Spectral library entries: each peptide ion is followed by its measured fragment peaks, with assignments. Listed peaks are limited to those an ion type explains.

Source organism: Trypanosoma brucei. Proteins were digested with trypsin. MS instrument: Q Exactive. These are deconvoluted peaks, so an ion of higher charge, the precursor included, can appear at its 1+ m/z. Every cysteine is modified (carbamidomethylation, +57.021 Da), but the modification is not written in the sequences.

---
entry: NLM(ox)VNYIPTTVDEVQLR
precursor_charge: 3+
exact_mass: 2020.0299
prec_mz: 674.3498
mzs: [101.072,102.055,136.076,175.119,200.140,228.134,375.169,515.331,588.280,644.377,734.314,751.342,759.401,858.470,864.426,959.515,1139.610,1157.617]
intensities: [10,8,29,29,14,17,13,15,12,22,10,37,61,25,9,31,23,100]
label: ["immonium Q","immonium E","immonium Y","y1+","a2+","b2+","b3+","y4+","b5+","y5+","b6-NH3+","b6+","y6+","y7+","b7+","y8+","y10-H2O+","y10+"]
Confidence: 0.99

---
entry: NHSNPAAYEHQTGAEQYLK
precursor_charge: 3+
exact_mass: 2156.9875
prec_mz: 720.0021
mzs: [101.072,102.056,110.072,129.066,129.103,130.087,136.076,147.113,169.097,224.115,235.083,240.134,252.109,258.108,260.197,283.142,321.131,322.115,339.141,423.260,435.173,453.183,587.796,692.311,808.420,868.366,909.463,945.436,984.414,1020.502,1037.531,1174.580,1590.659,1687.787,1705.823,1906.899]
intensities: [13,11,64,8,38,23,72,43,7,10,56,9,100,11,24,10,8,9,19,9,12,12,15,14,22,12,58,8,16,12,14,18,11,10,62,35]
label: ["immonium Q","immonium E","immonium H","internal GA","y1-H2O+","y1-NH3+","immonium Y","y1+","internal PA","a2+","b2-NH3+","internal PAA","b2+","internal EQ","y2+","internal NPA","b3-H2O+","b3-NH3+","b3+","y3+","b4-H2O+","b4+","y10++","b7+","y7+","b16++","y8+","y17-NH3++","b9+","y9-NH3+","y9+","y10+","b15-NH3+","y15-H2O+","y15+","y17+"]
Confidence: 0.99

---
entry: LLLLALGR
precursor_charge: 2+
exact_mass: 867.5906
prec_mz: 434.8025
mzs: [158.093,175.120,199.181,215.114,227.175,232.141,298.213,328.199,340.260,345.224,416.261,529.346,642.430,755.512]
intensities: [3,15,84,4,51,2,5,2,3,4,46,65,100,15]
label: ["y1-NH3+","y1+","a2+","y2-NH3+","b2+","y2+","internal LLA","y3-NH3+","b3+","y3+","y4+","y5+","y6+","y7+"]
Confidence: 0.99